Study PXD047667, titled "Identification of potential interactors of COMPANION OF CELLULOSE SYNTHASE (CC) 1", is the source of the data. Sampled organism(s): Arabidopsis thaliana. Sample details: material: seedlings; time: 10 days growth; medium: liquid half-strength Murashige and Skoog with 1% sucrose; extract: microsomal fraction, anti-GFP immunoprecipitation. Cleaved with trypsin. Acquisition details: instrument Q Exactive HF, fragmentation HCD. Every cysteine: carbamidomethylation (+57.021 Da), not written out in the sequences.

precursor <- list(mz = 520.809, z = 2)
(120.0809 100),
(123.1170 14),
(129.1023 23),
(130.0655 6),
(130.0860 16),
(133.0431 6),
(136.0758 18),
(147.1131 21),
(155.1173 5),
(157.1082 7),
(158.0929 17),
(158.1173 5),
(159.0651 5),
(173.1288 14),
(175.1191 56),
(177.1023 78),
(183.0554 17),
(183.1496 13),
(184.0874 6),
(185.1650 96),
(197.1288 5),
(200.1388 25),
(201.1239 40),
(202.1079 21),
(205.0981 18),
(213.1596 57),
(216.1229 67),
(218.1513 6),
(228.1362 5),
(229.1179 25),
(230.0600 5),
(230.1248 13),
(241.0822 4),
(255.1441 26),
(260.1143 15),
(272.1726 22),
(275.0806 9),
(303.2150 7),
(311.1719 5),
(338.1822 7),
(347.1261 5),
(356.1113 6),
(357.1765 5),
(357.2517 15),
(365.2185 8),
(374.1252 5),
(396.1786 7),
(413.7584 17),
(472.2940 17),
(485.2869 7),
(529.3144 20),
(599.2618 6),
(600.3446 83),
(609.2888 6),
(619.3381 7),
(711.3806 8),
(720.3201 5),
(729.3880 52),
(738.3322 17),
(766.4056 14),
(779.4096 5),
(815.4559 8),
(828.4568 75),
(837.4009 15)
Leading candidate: LVVEGASIPR (confident, 99%)
Elemental formula: C46H81N13O14
Calculated monoisotopic mass: 1039.6026 Da
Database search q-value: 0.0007
Measured neutral mass: 1039.603 Da
Residues whose order the peaks leave open: L1-V2, G5-I8
Peak labels: a2 at 185.17, y6 at 600.34, y8 at 828.46, b2 at 213.16, y1 at 175.12, y7 at 729.39, y2-NH3 at 255.14, y2 at 272.17, y1-NH3 at 158.09, y7-H2O at 711.38, y1-H2O at 157.11, internal VEGA at 357.18